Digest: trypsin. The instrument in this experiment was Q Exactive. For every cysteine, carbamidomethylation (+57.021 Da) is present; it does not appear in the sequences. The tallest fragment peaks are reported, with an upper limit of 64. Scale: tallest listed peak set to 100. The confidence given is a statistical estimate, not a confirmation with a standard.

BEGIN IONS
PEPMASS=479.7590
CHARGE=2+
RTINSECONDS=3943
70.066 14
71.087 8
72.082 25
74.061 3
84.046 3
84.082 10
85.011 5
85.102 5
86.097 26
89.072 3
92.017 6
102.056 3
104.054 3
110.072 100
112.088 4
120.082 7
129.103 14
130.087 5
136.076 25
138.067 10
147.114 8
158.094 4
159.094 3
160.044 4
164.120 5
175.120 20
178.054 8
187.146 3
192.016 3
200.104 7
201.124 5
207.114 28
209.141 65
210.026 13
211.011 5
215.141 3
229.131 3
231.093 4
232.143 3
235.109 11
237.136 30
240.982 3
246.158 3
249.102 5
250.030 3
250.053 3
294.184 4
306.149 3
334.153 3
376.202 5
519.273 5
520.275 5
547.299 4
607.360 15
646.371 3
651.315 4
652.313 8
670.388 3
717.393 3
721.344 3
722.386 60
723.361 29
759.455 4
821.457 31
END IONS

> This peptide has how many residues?
Its length is 8 residues.

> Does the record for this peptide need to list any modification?
Nope.

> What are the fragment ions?
y1 +R at 175.12; y2 +A at 246.16; y5 +TIF at 607.36; y6 +D at 722.39; y7 +V at 821.46; b2 +HV at 237.14; y1-NH3 at 158.09; y2-NH3 at 229.13; y3-NH3 at 376.20; b3-H2O at 334.15; a2 at 209.14; TI-CO internal at 187.15; TI internal at 215.14; immonium V at 72.08; immonium T at 74.06; immonium L/I at 86.10; immonium H at 110.07; immonium R-NH3 at 112.09; immonium F at 120.08

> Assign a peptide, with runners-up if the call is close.
HVDTIFAR [99%]

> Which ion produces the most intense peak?
Peak at m/z 110.072, assigned immonium H: the immonium ion of histidine.